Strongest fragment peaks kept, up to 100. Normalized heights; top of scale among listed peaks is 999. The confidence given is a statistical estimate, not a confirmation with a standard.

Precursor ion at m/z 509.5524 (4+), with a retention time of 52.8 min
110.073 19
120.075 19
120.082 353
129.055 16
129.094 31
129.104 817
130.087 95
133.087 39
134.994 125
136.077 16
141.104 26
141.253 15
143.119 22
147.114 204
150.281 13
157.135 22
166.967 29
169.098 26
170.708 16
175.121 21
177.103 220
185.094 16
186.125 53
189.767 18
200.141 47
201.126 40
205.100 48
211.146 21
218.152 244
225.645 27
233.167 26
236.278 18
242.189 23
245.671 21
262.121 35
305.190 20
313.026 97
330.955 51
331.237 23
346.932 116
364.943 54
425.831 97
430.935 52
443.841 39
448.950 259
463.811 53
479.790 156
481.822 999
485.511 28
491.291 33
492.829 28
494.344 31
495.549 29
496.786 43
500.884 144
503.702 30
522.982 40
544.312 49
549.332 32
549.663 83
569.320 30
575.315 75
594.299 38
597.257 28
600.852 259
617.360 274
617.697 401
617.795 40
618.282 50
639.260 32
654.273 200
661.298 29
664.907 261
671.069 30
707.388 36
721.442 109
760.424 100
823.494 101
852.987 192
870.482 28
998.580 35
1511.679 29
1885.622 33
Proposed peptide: GKGFGFIKLESRALAEIAK
Estimated confidence: 0.99
Modifications: none | Theoretical neutral mass: 2034.1626 Da | Intensity explained: 49% | From protein: Splicing factor, proline- and glutamine-rich (SFPQ, P23246) | Residues: 331-349
Fragment annotation: 120.082 = immonium F, 129.104 = y1-H2O, 130.087 = y1-NH3, 147.114 = y1, 169.098 = b2-NH3, 186.125 = b2, 200.141 = y2-H2O, 201.126 = y2-NH3, 218.152 = y2, 262.121 = internal GFG, 331.237 = y3, 479.790 = y9^2, 544.312 = y10^2, 549.332 = y15^3, 594.299 = b6, 600.852 = y11^2, 617.360 = y17^3, 617.697 = y17^3 isotope, 664.907 = y12^2, 707.388 = b7, 721.442 = y13^2, 823.494 = y15^2, 852.987 = b16^2

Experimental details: Sample: Homo sapiens. The peptides come from proteins digested with trypsin. The peptide ions were fragmented by HCD.